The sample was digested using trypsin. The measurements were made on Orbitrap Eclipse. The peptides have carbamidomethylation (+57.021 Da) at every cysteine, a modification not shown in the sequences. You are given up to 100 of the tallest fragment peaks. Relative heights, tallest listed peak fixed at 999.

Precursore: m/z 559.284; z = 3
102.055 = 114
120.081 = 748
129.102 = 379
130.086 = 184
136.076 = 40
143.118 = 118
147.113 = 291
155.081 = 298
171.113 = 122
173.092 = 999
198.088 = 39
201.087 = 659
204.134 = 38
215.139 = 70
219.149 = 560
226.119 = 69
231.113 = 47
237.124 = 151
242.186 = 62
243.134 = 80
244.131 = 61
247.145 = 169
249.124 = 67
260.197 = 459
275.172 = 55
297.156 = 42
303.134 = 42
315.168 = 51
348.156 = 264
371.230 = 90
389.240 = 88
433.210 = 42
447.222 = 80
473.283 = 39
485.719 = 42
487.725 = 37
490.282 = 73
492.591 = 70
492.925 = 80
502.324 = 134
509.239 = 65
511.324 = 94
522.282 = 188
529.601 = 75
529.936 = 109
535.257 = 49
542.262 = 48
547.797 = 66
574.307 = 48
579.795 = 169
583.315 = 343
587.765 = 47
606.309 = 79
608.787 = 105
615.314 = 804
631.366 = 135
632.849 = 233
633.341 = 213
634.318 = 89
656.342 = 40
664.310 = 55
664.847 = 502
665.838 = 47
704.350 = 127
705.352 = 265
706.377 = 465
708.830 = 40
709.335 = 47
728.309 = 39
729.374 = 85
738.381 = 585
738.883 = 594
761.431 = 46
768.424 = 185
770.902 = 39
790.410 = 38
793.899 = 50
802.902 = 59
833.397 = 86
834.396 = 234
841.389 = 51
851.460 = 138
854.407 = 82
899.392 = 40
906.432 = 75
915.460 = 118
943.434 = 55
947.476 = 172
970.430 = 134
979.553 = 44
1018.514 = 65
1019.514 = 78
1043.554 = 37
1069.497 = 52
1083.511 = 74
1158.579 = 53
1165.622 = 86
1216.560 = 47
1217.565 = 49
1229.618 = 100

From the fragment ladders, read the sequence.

Precursor neutral mass is 1674.830 Da (m/z 559.284, charge state 3+).

y-ion series, C-terminus onward, starting at 19.018 (water plus a proton):
y1 147.113: +128.095 = K
y2 260.197: +113.084 = L/I
y3 389.240: +129.043 = E
y4 502.324: +113.084 = L/I
y5 631.366: +129.042 = E
y6 768.424: +137.058 = H
y7 915.460: +147.036 = M(+15.99)
y8 1043.554: +128.094 = K
y9 1158.579: +115.025 = D
y10 1229.618: +71.039 = A
Last y ion to MH+: 446.22 = a gap of unknown composition

For the b series, read from the N-terminus and start from a proton (1.007):
b2 201.087: +200.080 = a gap consistent with A + E
b3 348.156: +147.069 = F
b4 447.222: +99.066 = V

Putting the steps together: [gap 200.080]FVADKM[Oxidation]HELELK. This is not a full sequence. I and L are not distinguished.

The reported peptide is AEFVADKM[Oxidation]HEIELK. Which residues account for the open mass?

200.080 Da is AE, whose residues add up to 200.080.
Calculated mass 1674.829 Da; observed 1674.830 Da.

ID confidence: 99%
Annotated peaks: y1 = 147.113 | y2 = 260.197 | y3 = 389.240 | y4 = 502.324 | y5 = 631.366 | y6 = 768.424 | y7 = 915.460 | y8 = 1043.554 | y8 2+ = 522.282 | y9 = 1158.579 | y9 2+ = 579.795 | y10 = 1229.618 | y10 2+ = 615.314 | y11 2+ = 664.847 | y12 2+ = 738.381 | y12 3+ = 492.591 | y13 2+ = 802.902 | b2 = 201.087 | b3 = 348.156 | b4 = 447.222 | b10 2+ = 587.765 | b12 2+ = 708.830 | y1-H2O = 129.102 | y1-NH3 = 130.086 | y2-H2O = 242.186 | y3-H2O = 371.230 | y7-CH4SO = 851.460 | y8-CH4SO = 979.553 | y8-CH4SO 2+ = 490.282 | y9-CH4SO 2+ = 547.797 | y10-CH4SO = 1165.622 | y10-CH4SO 2+ = 583.315 | y10-H2O 2+ = 606.309 | y11-CH4SO 2+ = 632.849 | y12-H2O 2+ = 729.374 | y13-CH4SO 2+ = 770.902 | y13-H2O 2+ = 793.899 | a2 = 173.092 | internal VA-CO = 143.118 | internal VA = 171.113 | internal EI-CO = 215.139 | internal FV-CO = 219.149 | internal EI = 243.134 | internal DK = 244.131 | internal FV = 247.145 | internal ADK = 315.168 | internal FVAD = 433.210 | internal HEIE = 509.239 | E immonium = 102.055 | F immonium = 120.081 | y12 3+ isotope = 492.925 | b12 2+ isotope = 709.335 | y12 2+ isotope = 738.883